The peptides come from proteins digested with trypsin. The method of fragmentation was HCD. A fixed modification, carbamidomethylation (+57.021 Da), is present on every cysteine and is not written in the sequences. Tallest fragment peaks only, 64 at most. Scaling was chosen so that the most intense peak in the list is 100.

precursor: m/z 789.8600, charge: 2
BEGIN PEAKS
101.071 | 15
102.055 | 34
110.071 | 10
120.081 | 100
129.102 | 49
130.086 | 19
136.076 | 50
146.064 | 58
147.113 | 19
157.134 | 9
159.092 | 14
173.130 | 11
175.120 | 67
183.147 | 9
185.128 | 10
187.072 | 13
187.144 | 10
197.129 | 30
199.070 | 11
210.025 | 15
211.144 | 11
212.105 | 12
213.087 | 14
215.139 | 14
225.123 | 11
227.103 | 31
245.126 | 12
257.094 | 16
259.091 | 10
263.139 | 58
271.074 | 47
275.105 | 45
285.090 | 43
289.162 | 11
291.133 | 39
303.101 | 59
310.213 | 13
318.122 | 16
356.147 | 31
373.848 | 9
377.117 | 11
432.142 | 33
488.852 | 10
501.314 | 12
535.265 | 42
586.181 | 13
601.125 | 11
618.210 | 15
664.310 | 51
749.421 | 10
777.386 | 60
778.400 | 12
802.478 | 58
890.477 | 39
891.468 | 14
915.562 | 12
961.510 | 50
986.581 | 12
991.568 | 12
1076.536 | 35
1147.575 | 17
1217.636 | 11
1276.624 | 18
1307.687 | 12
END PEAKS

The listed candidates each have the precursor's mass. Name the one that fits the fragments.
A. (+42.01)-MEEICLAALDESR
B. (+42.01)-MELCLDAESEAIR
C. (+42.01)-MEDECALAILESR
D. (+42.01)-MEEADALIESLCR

D.

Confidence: very strong
Marked peaks:
immonium E: 102.06
a1+: 146.06
y1+: 175.12
a2+: 275.11
b2-H2O+: 285.09
b2+: 303.10
y2-NH3+: 318.12
b3+: 432.14
y4+: 535.27
b5+: 618.21
y5+: 664.31
y6+: 777.39
y7+: 890.48
y8+: 961.51
y9+: 1076.54
y10+: 1147.58
y11+: 1276.62